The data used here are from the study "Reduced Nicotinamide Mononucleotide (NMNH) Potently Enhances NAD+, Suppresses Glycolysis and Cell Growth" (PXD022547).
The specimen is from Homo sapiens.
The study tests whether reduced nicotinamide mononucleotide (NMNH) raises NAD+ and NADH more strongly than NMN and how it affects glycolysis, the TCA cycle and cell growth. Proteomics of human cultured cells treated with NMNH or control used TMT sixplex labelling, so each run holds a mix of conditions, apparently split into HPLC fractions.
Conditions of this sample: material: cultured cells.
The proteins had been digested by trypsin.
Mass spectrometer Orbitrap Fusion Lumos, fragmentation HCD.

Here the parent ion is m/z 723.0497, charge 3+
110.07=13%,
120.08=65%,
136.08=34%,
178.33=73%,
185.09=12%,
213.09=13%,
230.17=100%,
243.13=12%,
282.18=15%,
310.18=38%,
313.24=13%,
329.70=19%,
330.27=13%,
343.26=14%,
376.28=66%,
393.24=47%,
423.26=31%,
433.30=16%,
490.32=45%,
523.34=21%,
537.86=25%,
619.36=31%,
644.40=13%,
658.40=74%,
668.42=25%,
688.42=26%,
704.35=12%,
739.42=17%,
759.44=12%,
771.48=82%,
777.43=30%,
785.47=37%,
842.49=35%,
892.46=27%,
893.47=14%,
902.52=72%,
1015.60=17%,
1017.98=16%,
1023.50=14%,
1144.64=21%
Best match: [TMT6plex]-IDK[Lactyl]LMIEMDGTENK[TMT6plex], likely
Observed mass: 2166.127 Da
Matched peaks:
cleaved tag 230.17
b4 771.48
b3 658.40
b5 902.52
y1 376.28
y2 490.32
y3 619.36
y5 777.43
y6 892.46
b7 1144.64
b3 2+ 329.70
y7 1023.50
b1 343.26
int IE 243.13